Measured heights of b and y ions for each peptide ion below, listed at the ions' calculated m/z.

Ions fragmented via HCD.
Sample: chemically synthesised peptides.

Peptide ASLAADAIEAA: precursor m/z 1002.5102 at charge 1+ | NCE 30
* mz:272.160 int:43 = b3
* mz:343.198 int:69 = b4
* mz:414.235 int:45 = b5
* mz:529.262 int:91 = b6
* mz:600.299 int:100 = b7
* mz:713.383 int:24 = b8
* mz:842.425 int:16 = b9

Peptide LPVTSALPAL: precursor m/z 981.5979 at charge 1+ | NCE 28
* mz:211.144 int:4 = b2
* mz:300.192 int:22 = y3
* mz:310.213 int:5 = b3
* mz:411.260 int:7 = b4
* mz:413.276 int:10 = y4
* mz:498.292 int:5 = b5
* mz:569.329 int:100 = b6
* mz:672.393 int:1 = y7
* mz:682.413 int:58 = b7
* mz:779.466 int:2 = b8
* mz:850.503 int:4 = b9

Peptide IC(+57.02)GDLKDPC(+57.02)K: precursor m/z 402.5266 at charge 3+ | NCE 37
* mz:147.113 int:13 = y1
* mz:274.122 int:5 = b2
* mz:307.143 int:50 = y2
* mz:324.163 int:4 = y5^2
* mz:380.705 int:3 = y6^2
* mz:404.196 int:100 = y3
* mz:446.170 int:8 = b4
* mz:519.223 int:13 = y4
* mz:647.318 int:8 = y5
* mz:760.402 int:3 = y6
* mz:875.429 int:1 = y7
* mz:932.451 int:1 = y8

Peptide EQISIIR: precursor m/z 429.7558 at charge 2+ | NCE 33
* mz:175.119 int:21 = y1
* mz:258.108 int:11 = b2
* mz:288.203 int:23 = y2
* mz:401.287 int:16 = y3
* mz:488.319 int:100 = y4
* mz:601.403 int:66 = y5
* mz:729.462 int:2 = y6

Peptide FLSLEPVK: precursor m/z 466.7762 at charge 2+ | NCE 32
* mz:147.113 int:19 = y1
* mz:246.181 int:3 = y2
* mz:261.160 int:15 = b2
* mz:343.234 int:72 = y3
* mz:348.192 int:2 = b3
* mz:472.277 int:8 = y4
* mz:585.361 int:6 = y5
* mz:672.393 int:100 = y6
* mz:785.477 int:19 = y7

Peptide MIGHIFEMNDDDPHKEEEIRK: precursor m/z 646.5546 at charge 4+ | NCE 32
* mz:147.113 int:4 = y1
* mz:245.132 int:6 = b2
* mz:303.214 int:2 = y2
* mz:350.186 int:1 = b6^2
* mz:389.216 int:5 = y9^3
* mz:414.707 int:6 = b7^2
* mz:416.298 int:10 = y3
* mz:427.558 int:1 = y10^3
* mz:439.212 int:12 = b4
* mz:465.900 int:2 = y11^3
* mz:466.264 int:3 = y7^2
* mz:534.793 int:16 = y8^2
* mz:537.249 int:1 = b9^2
* mz:542.257 int:3 = y13^3
* mz:545.341 int:4 = y4
* mz:552.296 int:12 = b5
* mz:583.320 int:100 = y9^2
* mz:640.833 int:10 = y10^2
* mz:674.383 int:7 = y5
* mz:698.347 int:18 = y11^2
* mz:699.365 int:12 = b6
* mz:755.860 int:21 = y12^2
* mz:761.355 int:4 = y18^3
* mz:780.362 int:8 = y19^3
* mz:803.426 int:18 = y6
* mz:812.882 int:34 = y13^2
* mz:813.035 int:2 = b20^3
* mz:818.057 int:6 = y20^3
* mz:828.407 int:26 = b7
* mz:878.402 int:14 = y14^2
* mz:931.521 int:14 = y7
* mz:942.923 int:5 = y15^2
* mz:959.448 int:6 = b8
* mz:1016.457 int:9 = y16^2
* mz:1068.580 int:2 = y8
* mz:1073.000 int:3 = y17^2
* mz:1073.491 int:6 = b9
* mz:1165.632 int:8 = y9

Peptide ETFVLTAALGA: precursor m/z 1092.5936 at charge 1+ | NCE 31
* mz:231.098 int:14 = b2
* mz:260.160 int:16 = y3
* mz:378.166 int:95 = b3
* mz:477.234 int:100 = b4
* mz:590.318 int:34 = b5
* mz:691.366 int:23 = b6
* mz:762.403 int:26 = b7
* mz:833.440 int:65 = b8